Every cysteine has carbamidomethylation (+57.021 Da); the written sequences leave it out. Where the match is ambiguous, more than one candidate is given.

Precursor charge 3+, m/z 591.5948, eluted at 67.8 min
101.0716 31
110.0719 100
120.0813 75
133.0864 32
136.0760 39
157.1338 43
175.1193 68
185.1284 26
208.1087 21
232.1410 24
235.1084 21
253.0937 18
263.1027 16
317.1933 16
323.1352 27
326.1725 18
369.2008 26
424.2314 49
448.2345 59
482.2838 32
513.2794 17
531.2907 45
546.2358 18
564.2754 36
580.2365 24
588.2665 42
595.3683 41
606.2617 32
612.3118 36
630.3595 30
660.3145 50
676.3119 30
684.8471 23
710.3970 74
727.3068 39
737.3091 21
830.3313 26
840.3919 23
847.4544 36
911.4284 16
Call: IADFDLSNQAPDMAAR + a potassium ion in place of a proton (+37.956 Da) (site open), 40%; alternatively none of these, 60%
Fragment ions:
imm Q: 101.0716
imm F: 120.0813
a2: 157.1338
y1: 175.1193
b2: 185.1284
y3: 317.1933
y4: 448.2345
y5-17: 546.2358
y6: 660.3145
y13^2: 737.3091

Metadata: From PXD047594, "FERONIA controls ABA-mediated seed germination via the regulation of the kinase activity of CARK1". Sample source (organism): Arabidopsis thaliana. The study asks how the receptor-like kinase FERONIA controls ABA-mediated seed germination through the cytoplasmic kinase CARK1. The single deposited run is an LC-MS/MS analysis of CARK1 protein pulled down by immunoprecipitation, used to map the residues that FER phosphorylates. The protease here was trypsin. Instrument: Q Exactive HF, HCD.